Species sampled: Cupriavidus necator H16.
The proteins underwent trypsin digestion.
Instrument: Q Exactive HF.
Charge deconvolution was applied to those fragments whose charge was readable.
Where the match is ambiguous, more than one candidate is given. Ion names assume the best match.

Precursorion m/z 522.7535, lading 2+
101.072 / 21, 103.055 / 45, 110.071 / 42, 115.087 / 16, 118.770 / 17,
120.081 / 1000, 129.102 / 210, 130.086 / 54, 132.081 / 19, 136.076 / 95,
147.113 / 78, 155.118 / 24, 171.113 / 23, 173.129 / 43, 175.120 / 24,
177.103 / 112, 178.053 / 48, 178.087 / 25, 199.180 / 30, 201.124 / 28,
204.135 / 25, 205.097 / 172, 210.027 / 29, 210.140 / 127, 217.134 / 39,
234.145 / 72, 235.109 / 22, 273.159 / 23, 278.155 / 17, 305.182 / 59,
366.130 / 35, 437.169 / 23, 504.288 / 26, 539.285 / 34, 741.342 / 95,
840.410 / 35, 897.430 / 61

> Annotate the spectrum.
147.11 -> y1; 234.15 -> y2; 305.18 -> y3; 539.29 -> y5; 741.34 -> y7; 840.41 -> y8; 897.43 -> y9; 205.10 -> b2; 129.10 -> y1-H2O; 130.09 -> y1-NH3; 177.10 -> a2; 235.11 -> int YA; 366.13 -> int SDY; 437.17 -> int SDYA; 120.08 -> immonium F; 136.08 -> immonium Y

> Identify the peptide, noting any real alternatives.
FGVSDYAASK
Assignment confidence: 99%

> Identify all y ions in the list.
y1, y2, y3, y5, y7, y8 and y9.

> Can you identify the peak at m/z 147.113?
The ion y1 gives the peak at m/z 147.113; it corresponds to the last residue (K), charge 1+.

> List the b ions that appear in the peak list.
b2.